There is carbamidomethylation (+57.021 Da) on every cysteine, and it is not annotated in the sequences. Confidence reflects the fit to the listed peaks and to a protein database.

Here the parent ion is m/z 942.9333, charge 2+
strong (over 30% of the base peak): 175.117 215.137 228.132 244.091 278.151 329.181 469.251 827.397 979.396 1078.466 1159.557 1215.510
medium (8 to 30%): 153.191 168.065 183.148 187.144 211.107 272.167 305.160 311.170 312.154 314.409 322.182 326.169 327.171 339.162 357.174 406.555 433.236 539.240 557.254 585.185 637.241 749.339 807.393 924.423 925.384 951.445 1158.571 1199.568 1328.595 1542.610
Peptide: ENLEALHVNLDEDDMK (99%)
Modified residues: none
Chemical formula: C78H125N21O31S
Calculated monoisotopic mass: 1883.8571 Da
Cleavages seen: 8 of 15
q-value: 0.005
Neutral mass: 1883.852 Da
Stretches of unproven order: E1-N2, E4-A5, N9-D11, E12-D14, M15-K16
Assigned peaks: b2 244.091, y2 278.151, int(ALH) 322.182, a3 329.181, b3-H2O 339.162, b3 357.174, b5-H2O 539.240, b5 557.254, y5 637.241, b7 807.393, y8 979.396, y9 1078.466, y10 1215.510, y11 1328.595

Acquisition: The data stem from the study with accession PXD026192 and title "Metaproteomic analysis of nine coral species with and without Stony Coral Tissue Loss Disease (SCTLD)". Coral skeleton with tissue was lysed in 5% SDS by brushing and tip sonication, then reduced (DTT), alkylated (CAA) and trypsin-digested on micro S-traps; label-free bottom-up LC-MS/MS on an Orbitrap Fusion Lumos. Sample conditions: organism: Dichocoenia stokesii; material: coral nubbin (tissue with skeleton). Proteins were proteolysed with trypsin. Instrument: Orbitrap Fusion Lumos.